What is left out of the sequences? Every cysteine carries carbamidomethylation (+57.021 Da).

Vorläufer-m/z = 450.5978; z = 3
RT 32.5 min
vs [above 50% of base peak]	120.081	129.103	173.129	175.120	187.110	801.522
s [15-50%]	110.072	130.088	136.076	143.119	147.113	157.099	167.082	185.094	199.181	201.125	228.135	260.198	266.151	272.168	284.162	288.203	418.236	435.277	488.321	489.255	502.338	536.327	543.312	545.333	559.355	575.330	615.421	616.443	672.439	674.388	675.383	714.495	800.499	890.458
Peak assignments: 129.10 y1-H2O | 130.09 y1-NH3 | 136.08 Imm-Y | 147.11 y1 | 173.13 a2 | 201.13 b2 | 260.20 y2 | 545.33 y5 | 575.33 y10²⁺
Plausible peptides:
* SIYIQSIGDILK 75%
* SIRYGREVELK 15%
Precursor neutral mass: 1348.772 Da
Further peaks fit a co-eluting peptide: VGALASLIR (2+, m/z 450.29): 157.10 b2 | 175.12 y1 | 228.14 b3 | 288.20 y2 | 488.32 y4 | 559.36 y5 | 800.50 y8

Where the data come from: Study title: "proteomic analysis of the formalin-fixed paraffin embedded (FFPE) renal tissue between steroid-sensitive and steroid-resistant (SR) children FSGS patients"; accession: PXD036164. Taxonomy: Homo sapiens. Recorded for this sample: material: kidney biopsy, formalin-fixed paraffin-embedded; clinical group: focal segmental glomerulosclerosis (children). The digest was prepared with trypsin. Mass spectrometer: Q Exactive HF. Fragmentation method: HCD.